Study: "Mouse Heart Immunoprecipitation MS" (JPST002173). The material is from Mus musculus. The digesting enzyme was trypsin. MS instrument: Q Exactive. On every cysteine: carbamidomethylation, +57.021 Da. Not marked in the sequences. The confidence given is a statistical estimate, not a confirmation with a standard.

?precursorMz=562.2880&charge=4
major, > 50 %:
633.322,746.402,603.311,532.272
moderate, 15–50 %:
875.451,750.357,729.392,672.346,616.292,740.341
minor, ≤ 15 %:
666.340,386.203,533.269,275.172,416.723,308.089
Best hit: AAHKQEPGLGFSFELTEQQK selected as M+1
Probability: 90%
Not ruled out: none
Order not fixed by the main ion series: A1-F13, E17-Q18, Q19-K20
Peak identities:
m/z 275.172: y2
m/z 532.272: y4
m/z 633.322: y5
m/z 746.402: y6
m/z 875.451: y7
m/z 750.357: b14 2+
m/z 386.203: y3-NH3
m/z 616.292: y5-NH3
m/z 729.392: y6-NH3
m/z 603.311: b12-H2O 2+
m/z 533.269: y4 13C